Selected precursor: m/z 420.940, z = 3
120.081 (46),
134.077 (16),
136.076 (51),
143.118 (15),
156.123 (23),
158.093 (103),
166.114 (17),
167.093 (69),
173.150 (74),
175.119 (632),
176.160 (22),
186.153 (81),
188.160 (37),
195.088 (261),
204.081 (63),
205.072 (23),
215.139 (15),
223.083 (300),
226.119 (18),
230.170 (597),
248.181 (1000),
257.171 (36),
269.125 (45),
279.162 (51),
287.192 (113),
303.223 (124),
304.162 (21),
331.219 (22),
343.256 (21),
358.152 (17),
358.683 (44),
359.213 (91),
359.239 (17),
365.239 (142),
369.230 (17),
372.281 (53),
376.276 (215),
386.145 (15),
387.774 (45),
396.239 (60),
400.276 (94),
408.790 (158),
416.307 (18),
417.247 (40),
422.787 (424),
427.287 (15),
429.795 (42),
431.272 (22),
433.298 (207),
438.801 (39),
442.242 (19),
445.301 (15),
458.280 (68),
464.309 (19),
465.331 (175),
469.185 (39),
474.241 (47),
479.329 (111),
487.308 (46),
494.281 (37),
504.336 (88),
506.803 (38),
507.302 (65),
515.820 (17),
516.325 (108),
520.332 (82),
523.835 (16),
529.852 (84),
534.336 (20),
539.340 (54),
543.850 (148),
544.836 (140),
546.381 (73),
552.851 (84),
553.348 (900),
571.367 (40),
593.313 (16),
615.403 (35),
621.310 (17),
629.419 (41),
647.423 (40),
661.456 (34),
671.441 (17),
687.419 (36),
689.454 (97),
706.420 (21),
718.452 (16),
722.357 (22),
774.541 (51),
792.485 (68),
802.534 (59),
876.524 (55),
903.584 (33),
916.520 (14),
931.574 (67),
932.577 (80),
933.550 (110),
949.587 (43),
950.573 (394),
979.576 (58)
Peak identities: 175.119 -> y1+ +R; 304.162 -> y2+ +E; 417.247 -> y3+ +I; 431.272 -> y5++ +SK(tmt); 287.192 -> b1+ +(tmt)-G; 400.276 -> b2+ +L; 487.308 -> b3+ +S; 422.787 -> b4++ +K(tmt); 479.329 -> b5++ +I; 543.850 -> b6++ +E; 158.093 -> y1-NH3+; 372.281 -> a2+; 230.170 -> intact tag
Peptide call: (tmt)-GLSK(tmt)IER
Chance of being right: 95%
PTMs: a TMT 6/10/11-plex tag on the N-terminus and a TMT 6/10/11-plex tag on K4; Monoisotopic mass: 1259.7967 Da; Explained intensity: 25%; From protein: Sarcoplasmic/endoplasmic reticulum calcium ATPase 2 (ATP2A2, P16615); Protein's organism: Homo sapiens

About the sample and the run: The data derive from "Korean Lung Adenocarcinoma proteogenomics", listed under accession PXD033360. Biological source: Homo sapiens. Sample details: material: lung tissue; clinical group: never-smoker lung adenocarcinoma without EGFR or ALK alteration; extract: tryptic peptides, high-pH reversed-phase fraction, global proteome; fraction: 15. The proteins had been digested by trypsin. Mass spectrometer Q Exactive, fragmentation HCD.